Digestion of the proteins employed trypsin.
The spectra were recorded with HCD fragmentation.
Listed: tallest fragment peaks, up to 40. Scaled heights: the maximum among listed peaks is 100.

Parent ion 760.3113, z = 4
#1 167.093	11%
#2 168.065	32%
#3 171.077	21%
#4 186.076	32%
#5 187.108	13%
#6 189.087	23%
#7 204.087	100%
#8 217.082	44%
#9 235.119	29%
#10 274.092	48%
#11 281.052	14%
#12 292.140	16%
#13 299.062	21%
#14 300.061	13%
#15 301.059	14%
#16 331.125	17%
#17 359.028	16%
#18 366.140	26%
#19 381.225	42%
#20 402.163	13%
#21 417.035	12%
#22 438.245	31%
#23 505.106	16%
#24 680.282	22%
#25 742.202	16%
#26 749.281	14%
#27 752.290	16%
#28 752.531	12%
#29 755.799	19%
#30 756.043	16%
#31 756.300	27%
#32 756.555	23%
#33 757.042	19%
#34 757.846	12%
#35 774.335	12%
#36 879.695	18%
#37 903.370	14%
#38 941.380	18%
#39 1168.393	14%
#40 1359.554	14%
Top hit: TDNAGDQH(cam)GGGGGGGGGAGAAGGGGGGENYDDPHK
Match probability: 0.30
Not ruled out: TDNAGD(cam)QHGGGGGGGGGAGAAGGGGGGENYDDPHK (0.05)
Assigned peaks (first sequence):
- 189.087: a2
- 217.082: b2
- 331.125: b3
- 381.225: y3
- 402.163: b4
- 680.282: y14++
- 755.799: precursor-H2O++++
- 756.043: precursor-H2O++++ M+1
- 756.300: precursor-H2O++++ M+2
- 756.555: precursor-H2O++++ M+3
- 774.335: y6
- 879.695: y31+++
- 903.370: y32+++
- 941.380: y33+++
- 1359.554: y14